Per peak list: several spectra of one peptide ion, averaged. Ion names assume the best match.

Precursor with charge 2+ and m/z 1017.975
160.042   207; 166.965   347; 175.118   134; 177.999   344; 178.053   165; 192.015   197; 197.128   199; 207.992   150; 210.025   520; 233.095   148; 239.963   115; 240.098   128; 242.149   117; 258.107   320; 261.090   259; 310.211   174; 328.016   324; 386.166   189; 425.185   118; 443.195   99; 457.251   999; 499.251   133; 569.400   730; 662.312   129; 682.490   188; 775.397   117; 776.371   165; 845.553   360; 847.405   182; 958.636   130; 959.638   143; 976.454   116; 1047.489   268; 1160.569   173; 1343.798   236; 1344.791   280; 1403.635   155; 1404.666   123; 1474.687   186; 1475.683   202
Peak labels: 175.118 y1; 457.251 y4; 776.371 y7; 847.405 y8; 976.454 y9; 1047.489 y10; 1160.569 y11; 1404.666 y13; 1475.683 y14; 261.090 b2; 443.195 b4-H2O; 233.095 a2; 240.098 internal-EAG-H2O; 258.107 internal-EAG
Suggested sequence: EMISVAN[+0.9840]EIAEAGFDPQGR, secure
Explained intensity: 36%; Backbone bonds with an ion: 10 of 18; Protein's organism: Escherichia coli; Residues whose order the peaks leave open: E1-M2, I3-V5, N7-E8, G13-D15, P16-G18

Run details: Sampled organism(s): Escherichia coli. Fragmentation technique: HCD.